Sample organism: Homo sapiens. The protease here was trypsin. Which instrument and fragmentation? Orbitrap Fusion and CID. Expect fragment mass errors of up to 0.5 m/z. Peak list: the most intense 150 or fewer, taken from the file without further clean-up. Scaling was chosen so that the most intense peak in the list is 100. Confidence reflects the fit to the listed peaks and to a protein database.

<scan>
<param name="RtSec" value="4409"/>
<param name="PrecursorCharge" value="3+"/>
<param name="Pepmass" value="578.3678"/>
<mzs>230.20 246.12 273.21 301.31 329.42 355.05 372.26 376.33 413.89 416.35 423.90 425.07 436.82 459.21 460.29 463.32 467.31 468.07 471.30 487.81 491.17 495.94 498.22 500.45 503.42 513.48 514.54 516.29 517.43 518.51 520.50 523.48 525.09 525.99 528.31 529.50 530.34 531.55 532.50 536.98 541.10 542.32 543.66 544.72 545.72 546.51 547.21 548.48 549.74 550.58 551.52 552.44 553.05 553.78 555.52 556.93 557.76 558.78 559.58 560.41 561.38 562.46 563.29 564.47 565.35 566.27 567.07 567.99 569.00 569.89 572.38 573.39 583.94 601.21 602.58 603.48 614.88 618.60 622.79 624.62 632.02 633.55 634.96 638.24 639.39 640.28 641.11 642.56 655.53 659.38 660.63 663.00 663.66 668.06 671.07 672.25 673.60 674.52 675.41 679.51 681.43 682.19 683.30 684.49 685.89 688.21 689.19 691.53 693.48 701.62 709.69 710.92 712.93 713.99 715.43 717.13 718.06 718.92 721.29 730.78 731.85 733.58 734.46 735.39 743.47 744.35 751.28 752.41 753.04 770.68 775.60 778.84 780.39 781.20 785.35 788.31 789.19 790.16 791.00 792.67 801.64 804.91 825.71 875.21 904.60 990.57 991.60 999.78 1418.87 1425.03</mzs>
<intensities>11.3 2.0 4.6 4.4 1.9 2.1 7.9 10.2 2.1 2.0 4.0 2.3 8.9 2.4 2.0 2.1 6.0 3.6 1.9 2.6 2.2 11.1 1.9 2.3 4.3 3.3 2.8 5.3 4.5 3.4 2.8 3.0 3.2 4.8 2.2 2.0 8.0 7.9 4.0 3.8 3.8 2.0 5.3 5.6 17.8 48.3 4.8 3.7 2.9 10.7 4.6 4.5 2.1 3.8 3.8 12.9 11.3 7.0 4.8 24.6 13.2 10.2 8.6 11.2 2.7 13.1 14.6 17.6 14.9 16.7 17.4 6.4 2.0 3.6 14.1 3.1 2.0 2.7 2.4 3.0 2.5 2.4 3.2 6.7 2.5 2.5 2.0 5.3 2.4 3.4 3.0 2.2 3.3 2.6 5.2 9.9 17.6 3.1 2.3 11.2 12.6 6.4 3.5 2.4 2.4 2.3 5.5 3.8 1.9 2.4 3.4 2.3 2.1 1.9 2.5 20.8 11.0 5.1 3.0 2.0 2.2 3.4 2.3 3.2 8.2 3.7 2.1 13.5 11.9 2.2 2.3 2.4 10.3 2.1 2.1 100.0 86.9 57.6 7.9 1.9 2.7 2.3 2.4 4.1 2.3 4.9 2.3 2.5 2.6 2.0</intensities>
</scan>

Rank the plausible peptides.
(+229.16)-AASAAAAGSLK(+229.16)K(+229.16)
Chance of being right: 0.99

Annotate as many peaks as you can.
230.20 b3++; 273.21 a1+; 376.33 y1+; 459.21 b3+; 495.94 y5++; 530.34 b4+; 567.07 y7++; 572.38 precursor-H2O+++; 602.58 y8++; 672.25 b6+; 679.51 b11++; 681.43 y10++; 717.13 y11++; 733.58 y2+; 743.47 b7+; 744.35 b7+ isotope

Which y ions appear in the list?
y1, y2, y5, y7, y8, y10 and y11.

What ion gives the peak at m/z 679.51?
What appears at m/z 679.51 is b11++, namely the first 11 residues (AASAAAAGSLK), charge 2+.

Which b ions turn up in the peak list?
b3, b4, b6, b7 and b11.